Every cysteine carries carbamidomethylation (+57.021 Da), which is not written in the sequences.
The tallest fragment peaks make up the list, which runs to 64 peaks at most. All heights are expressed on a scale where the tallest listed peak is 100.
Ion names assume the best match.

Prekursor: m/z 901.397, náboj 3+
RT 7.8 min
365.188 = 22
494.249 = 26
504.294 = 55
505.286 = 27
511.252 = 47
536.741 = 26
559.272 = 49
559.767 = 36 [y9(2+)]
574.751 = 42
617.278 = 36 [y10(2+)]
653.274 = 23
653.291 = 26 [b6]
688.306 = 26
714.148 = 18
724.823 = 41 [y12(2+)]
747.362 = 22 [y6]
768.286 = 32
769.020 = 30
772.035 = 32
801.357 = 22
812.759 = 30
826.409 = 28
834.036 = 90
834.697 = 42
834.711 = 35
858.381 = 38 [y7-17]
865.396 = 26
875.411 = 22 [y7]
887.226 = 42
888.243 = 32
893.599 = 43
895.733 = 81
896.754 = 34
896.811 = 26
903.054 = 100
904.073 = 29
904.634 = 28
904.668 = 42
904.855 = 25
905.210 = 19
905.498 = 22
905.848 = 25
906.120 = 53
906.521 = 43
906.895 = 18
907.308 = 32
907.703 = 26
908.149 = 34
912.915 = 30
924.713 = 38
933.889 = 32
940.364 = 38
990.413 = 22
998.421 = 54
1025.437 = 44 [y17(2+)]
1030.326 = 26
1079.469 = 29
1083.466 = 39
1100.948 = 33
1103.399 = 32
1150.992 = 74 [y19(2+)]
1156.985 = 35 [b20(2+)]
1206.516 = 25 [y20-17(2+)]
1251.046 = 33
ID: TTAQHNLECQASQDKDQEDLQSR
Posterior probability: 90%
Could also be: -
PTMs: only the fixed ones
Elemental formula: C106H172N36O45S
Calculated monoisotopic mass: 2701.1998 Da
Cleavages seen: 8 of 22
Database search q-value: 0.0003
Termini: one end was not made by the enzyme

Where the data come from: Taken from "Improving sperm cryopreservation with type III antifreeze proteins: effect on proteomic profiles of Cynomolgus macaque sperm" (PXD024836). Experimental condition: organism: Macaca fascicularis; material: sperm. Peptides were produced with trypsin as the protease. Which instrument? timsTOF Pro.